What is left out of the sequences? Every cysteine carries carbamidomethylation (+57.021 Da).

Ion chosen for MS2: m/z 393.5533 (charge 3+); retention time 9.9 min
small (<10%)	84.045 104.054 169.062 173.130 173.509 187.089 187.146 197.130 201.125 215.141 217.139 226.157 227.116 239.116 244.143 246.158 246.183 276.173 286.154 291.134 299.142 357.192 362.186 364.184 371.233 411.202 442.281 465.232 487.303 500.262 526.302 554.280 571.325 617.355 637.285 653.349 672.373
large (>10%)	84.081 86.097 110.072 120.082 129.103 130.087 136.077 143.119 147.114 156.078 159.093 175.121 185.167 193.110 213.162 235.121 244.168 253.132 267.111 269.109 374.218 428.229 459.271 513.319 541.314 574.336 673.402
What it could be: {"HMLTAVHELK": "90%"}
PTMs: none
Calculated monoisotopic mass: 1177.6278 Da
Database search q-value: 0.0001
Protein match: Pentafunctional AROM polypeptide (ARO1, P08566)
Location: 455-464
Measured neutral mass: 1177.638 Da
Peak identities: 147.11 = y1 | 526.30 = y4 | 269.11 = b2 | 554.28 = b5 | 653.35 = b6 | 129.10 = y1-H2O | 130.09 = y1-NH3 | 371.23 = y3-H2O | 364.18 = b3-H2O | 465.23 = b4-H2O | 84.05 = Imm-E-H2O | 84.08 = Imm-K-NH3 | 86.10 = Imm-L/I | 104.05 = Imm-M | 110.07 = Imm-H

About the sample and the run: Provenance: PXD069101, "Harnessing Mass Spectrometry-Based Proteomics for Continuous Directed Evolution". The material is from Saccharomyces cerevisiae. Protein digestion was performed with trypsin. Peptide fragmentation: HCD.